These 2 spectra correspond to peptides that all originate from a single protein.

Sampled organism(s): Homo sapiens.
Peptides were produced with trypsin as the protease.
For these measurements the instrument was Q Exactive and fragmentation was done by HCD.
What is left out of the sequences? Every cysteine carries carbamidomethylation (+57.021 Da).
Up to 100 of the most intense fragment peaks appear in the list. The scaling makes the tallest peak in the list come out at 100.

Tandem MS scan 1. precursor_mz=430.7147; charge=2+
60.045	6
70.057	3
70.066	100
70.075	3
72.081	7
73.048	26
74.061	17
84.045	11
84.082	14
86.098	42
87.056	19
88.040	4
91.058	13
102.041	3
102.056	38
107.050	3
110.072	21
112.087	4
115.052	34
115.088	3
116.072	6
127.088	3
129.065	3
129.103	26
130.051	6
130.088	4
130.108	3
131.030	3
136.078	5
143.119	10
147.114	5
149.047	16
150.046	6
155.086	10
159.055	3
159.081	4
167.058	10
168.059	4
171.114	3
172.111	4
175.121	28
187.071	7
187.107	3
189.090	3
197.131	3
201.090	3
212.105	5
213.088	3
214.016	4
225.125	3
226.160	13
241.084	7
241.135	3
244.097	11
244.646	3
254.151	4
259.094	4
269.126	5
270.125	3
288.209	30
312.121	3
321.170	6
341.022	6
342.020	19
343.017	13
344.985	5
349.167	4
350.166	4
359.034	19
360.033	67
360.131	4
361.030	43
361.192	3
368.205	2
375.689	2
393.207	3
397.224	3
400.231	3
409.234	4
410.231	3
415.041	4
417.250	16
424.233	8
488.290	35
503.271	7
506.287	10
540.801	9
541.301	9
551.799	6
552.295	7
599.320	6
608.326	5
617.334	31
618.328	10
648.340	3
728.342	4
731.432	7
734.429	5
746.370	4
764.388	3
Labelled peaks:
  175.121 y(1) +R
  288.209 y(2) +I
  417.250 y(3) +E
  488.290 y(4) +A
  244.646 y(4)++
  617.334 y(5) +E
  746.370 y(6) +E
  115.052 b(2) +GG
  244.097 b(3) +E
  400.231 y(3)-NH3
  599.320 y(5)-H2O
  87.056 a(2)
  84.045 imm E-H2O
  86.098 imm L/I
  102.056 imm E
  112.087 imm R-NH3
Candidate peptides:
#1 GGEEAEIR, 99%

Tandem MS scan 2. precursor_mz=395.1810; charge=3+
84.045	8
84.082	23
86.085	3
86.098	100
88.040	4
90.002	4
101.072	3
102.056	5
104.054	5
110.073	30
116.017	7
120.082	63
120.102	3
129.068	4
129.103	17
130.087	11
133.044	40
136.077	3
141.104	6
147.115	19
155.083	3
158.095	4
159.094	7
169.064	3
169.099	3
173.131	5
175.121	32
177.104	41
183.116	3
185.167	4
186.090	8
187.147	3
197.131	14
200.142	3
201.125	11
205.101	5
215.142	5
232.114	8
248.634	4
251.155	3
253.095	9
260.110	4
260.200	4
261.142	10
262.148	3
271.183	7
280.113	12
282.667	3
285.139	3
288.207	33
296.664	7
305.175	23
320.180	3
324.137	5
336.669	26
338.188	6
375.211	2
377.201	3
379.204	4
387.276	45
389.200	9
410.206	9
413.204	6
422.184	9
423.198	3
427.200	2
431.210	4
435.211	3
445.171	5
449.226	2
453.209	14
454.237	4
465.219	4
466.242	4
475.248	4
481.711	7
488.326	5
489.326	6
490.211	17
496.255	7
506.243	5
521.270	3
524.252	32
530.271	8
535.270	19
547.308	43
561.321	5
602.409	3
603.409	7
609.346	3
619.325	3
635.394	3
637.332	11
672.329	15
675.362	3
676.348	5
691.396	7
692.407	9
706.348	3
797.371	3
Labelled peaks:
  175.121 y(1) +R
  262.148 y(2) +S
  422.184 y(3) +C
  535.270 y(4) +L
  672.329 y(5) +H
  336.669 y(5)++
  410.206 y(6)++ +F
  490.211 y(7)++ +C
  205.101 b(2) +GF
  158.095 y(1)-NH3
  481.711 y(7)-NH3++
  177.104 a(2)
  445.171 internal-CFH
  86.098 imm L/I
  110.073 imm H
  120.082 imm F
  133.044 imm C(cam)
Candidate peptides:
#1 GFCFHLCSR, 99%

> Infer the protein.
ATP-dependent RNA helicase A (DHX9, Q08211).

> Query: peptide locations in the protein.
GFCFHLCSR (771-779), GGEEAEIR (931-938).

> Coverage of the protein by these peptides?
The protein has 1270 residues and they cover 17 of them (1%).